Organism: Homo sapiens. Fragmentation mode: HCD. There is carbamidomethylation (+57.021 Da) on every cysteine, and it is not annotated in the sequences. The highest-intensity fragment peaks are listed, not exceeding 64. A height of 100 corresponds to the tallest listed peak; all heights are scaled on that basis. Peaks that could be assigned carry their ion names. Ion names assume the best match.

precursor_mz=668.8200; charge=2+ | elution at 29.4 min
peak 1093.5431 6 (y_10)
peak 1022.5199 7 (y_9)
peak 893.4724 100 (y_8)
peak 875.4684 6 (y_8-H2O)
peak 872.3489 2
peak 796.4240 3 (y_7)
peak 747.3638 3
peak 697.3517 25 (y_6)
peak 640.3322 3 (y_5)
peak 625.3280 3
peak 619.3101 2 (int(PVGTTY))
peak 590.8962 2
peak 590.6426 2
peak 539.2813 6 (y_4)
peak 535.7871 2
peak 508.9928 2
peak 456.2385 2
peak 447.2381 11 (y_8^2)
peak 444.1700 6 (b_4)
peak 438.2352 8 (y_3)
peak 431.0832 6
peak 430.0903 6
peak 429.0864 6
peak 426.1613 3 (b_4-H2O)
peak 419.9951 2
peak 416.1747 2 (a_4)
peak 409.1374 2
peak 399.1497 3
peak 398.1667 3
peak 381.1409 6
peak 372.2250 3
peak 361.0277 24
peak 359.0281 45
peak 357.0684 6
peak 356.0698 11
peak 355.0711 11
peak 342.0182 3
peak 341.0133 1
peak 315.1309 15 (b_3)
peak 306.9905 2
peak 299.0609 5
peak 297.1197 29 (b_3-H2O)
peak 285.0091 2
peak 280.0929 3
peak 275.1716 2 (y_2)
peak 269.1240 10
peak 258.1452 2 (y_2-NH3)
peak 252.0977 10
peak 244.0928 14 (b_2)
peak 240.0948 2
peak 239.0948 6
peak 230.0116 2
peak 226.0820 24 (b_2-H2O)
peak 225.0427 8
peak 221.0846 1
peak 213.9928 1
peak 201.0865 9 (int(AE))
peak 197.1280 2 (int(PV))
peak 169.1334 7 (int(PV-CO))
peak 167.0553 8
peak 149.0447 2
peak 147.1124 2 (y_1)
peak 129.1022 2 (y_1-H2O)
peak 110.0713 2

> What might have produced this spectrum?
ENAEPVGTTYQK - firm

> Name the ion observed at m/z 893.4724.
m/z 893.4724 is identified as y_8, representing the last 8 residues (PVGTTYQK), charge 1+.

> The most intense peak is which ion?
m/z 893.4724 = y_8; the last 8 residues (PVGTTYQK), charge 1+.

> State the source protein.
Drebrin (DBN1, Q16643), residues 154 to 165.